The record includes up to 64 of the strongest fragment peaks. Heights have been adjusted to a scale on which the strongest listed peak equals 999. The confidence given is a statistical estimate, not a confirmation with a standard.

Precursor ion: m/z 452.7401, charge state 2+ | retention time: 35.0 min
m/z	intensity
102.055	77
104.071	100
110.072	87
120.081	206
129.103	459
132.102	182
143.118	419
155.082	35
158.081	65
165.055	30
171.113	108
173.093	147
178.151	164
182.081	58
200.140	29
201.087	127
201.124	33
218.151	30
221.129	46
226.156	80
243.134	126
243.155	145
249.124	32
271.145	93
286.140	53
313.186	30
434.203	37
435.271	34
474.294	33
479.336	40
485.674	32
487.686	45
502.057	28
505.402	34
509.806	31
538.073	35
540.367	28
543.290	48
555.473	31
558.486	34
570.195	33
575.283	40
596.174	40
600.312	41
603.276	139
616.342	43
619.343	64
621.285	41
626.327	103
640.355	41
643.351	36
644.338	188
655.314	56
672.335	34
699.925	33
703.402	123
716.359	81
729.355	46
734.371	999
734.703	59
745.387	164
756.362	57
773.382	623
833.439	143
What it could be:
  AVDRTTEL: secure, 99%
Error: -0.6 ppm
Bonds covered: 6 of 7
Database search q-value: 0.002
From protein: Protein bicaudal D homolog 2 (BICD2, Q8TD16)
Species: Homo sapiens
Order not fixed by the main ion series: R4-T5
Peaks accounted for: 734.371: y6; 773.382: b7; 143.118: a2; 644.338: b6; 132.102: y1; 745.387: a7; 833.439: y7; 243.134: y2-H2O; 171.113: b2; 626.327: b6-H2O; 716.359: y6-H2O; 102.055: Imm-E; 619.343: y5; 286.140: b3; 543.290: b5; 616.342: a6

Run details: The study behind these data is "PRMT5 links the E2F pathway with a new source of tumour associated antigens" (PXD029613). Biological source: Homo sapiens. HLA class I complexes immunoprecipitated with W6/32 antibody, eluted with acetic acid, peptides separated on ProSwift RP-1S into two pooled fractions (even/odd), label-free, Orbitrap Fusion Lumos. Experimental condition: strain: HCT116; material: colon cancer cells. The peptides went into the measurement without being digested by a protease. What were the spectra measured on? Orbitrap Fusion Lumos.